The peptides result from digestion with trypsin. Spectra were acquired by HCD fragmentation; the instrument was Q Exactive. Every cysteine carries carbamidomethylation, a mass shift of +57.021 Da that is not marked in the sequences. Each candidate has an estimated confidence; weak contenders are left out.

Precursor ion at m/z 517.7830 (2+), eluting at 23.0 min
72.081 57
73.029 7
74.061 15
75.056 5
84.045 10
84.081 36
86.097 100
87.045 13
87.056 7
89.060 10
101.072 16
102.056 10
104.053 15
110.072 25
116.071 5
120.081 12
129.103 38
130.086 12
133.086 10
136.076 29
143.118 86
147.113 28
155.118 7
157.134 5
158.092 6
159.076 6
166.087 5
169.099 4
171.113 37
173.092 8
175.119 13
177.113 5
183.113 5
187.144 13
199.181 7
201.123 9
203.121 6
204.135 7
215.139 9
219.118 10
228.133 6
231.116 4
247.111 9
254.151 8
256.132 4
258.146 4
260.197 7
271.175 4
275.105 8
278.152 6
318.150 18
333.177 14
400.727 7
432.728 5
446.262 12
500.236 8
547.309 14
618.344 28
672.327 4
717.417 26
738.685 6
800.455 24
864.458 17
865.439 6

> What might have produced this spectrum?
1. AVM[Oxidation]VATLGEK (almost certain)

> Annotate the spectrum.
imm. L/I (86.097), a2 (143.118), imm. V (72.081), y1-18 (129.103), b2 (171.113), imm. K-17 (84.081), y1 (147.113), y6 (618.344), y7 (717.417), y8-64 (800.455), b3 (318.150), y8 (864.458), imm. T (74.061), imm. M (104.053), y5 (547.309), y3 (333.177), TL-28 internal (187.144), y1-17 (130.086), y4 (446.262), VM[Oxidation]-28 internal (219.118), imm. E (102.056), imm. E-18 (84.045), TL internal (215.139), VM[Oxidation] internal (247.111), b3-64 (254.151), AT internal (173.092), y8-64^2 (400.727), y8^2 (432.728), y2-18 (258.146)

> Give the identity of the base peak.
m/z 86.097 = imm. L/I; the immonium ion of leucine or isoleucine.

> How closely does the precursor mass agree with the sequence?
From the calculated m/z, 517.7812, an error of +3.5 ppm follows.